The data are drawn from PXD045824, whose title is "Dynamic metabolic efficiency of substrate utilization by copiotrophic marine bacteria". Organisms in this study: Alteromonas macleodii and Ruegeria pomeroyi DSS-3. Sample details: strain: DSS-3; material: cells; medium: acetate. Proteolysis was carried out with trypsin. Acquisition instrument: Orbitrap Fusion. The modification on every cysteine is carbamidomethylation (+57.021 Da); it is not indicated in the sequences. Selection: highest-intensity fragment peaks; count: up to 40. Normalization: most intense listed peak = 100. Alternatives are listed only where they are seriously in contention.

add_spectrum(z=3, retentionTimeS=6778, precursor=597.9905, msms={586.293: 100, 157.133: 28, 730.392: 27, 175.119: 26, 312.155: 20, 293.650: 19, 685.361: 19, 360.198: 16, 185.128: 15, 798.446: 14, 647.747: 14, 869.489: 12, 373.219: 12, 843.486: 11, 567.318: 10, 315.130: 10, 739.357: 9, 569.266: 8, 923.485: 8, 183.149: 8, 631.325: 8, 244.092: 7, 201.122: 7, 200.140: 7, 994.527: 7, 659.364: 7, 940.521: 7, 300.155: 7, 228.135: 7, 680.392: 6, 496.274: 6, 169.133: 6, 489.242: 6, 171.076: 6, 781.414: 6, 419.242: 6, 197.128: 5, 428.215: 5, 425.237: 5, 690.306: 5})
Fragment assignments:
586.293  y5+
157.133  a2+
175.119  y1+
312.155  internal PVD
293.650  y5++
685.361  y6+
360.198  y3+
185.128  b2+
798.446  y7+
869.489  y8+
315.130  internal EGQ
739.357  b8+
569.266  y5-NH3+
923.485  b10+
244.092  internal DGA
994.527  b11+
940.521  y9+
300.155  b3+
496.274  internal PVDLA
169.133  internal PV-CO
489.242  y4+
781.414  y7-NH3+
197.128  internal PV
428.215  b5+
425.237  internal PVDL
Possible identities:
1. ALDGAPVDLAALVPEGQR (99%)
Modifications: none | Calculated monoisotopic mass: 1790.9527 Da | Intensity explained: 73% | Backbone bonds with an ion: 12 of 17 | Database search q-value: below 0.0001 | Species: Ruegeria pomeroyi | Neutral mass: 1790.950 Da